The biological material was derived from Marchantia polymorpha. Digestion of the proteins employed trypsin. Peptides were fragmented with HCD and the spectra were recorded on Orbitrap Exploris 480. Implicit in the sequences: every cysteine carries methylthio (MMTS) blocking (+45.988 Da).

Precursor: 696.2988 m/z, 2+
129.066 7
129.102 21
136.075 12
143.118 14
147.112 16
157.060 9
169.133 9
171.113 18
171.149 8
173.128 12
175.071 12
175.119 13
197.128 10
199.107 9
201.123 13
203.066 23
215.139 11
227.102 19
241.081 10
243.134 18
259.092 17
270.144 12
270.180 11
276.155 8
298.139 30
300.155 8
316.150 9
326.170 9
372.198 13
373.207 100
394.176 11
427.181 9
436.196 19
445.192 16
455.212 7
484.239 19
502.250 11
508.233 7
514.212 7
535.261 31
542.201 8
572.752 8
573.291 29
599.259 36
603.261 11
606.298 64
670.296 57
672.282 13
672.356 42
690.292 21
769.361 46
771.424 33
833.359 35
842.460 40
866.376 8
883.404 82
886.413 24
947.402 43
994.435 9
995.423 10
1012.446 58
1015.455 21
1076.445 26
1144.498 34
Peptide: N(deam)SLENYAYNM(ox)R, probability 0.98
Modifications: deamidation on N1 and oxidation on M10; Molecular formula: C58H86N16O22S; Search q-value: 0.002
Ion assignments:
ion	m/z
immonium Y	136.08
a2	175.07
y1	175.12
b2	203.07
b3-H2O	298.14
b3	316.15
y3-CH4SO	372.20
b4-H2O	427.18
y3	436.20
b4	445.19
y4-CH4SO	535.26
y4	599.26
y5-CH4SO	606.30
y5	670.30
y6-CH4SO	769.36
y6	833.36
y7-CH4SO	883.40
y7	947.40
y8-CH4SO	1012.45
y8	1076.45